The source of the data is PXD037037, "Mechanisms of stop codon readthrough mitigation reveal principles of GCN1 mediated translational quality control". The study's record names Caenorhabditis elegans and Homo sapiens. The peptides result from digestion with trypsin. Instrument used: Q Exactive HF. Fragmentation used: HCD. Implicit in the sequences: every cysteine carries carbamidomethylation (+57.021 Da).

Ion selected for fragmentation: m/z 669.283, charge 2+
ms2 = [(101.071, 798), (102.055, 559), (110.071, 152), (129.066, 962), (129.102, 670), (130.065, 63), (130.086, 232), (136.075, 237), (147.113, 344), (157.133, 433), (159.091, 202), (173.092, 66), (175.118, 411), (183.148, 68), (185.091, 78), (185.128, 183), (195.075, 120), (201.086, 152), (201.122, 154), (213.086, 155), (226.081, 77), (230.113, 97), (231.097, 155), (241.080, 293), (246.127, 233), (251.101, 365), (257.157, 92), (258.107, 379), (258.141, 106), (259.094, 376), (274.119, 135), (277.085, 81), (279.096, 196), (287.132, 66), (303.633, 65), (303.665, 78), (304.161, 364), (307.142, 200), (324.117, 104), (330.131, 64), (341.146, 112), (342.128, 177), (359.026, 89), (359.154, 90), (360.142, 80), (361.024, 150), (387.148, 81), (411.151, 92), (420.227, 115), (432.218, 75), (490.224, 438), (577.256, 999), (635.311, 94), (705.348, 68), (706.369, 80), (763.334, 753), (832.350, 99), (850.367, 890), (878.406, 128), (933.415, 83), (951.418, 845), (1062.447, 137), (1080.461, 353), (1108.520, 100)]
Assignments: 175.118 y1, 304.161 y2, 490.224 y4, 577.256 y5, 763.334 y6, 850.367 y7, 951.418 y8, 1080.461 y9, 129.066 b2, 258.107 b3, 387.148 b4, 287.132 y2-NH3, 832.350 y7-H2O, 1062.447 y9-H2O, 101.071 a2, 230.113 a3, 359.154 a4, 173.092 AE-CO internal, 201.086 AE internal, 213.086 ET-H2O internal, 231.097 ET internal, 241.080 EE-H2O internal, 259.094 EE internal, 274.119 SW internal, 330.131 AEE internal, 342.128 EET-H2O internal, 360.142 EET internal, 102.055 imm(E), 159.091 imm(W)
First choice: GAEETSWSGEER, 0.99
PTMs: none
Elemental formula: C54H80N16O24
Calculated monoisotopic mass: 1336.5531 Da
Protein's organism: Homo sapiens
Residues the ladder does not order: G1-A2, G9-E10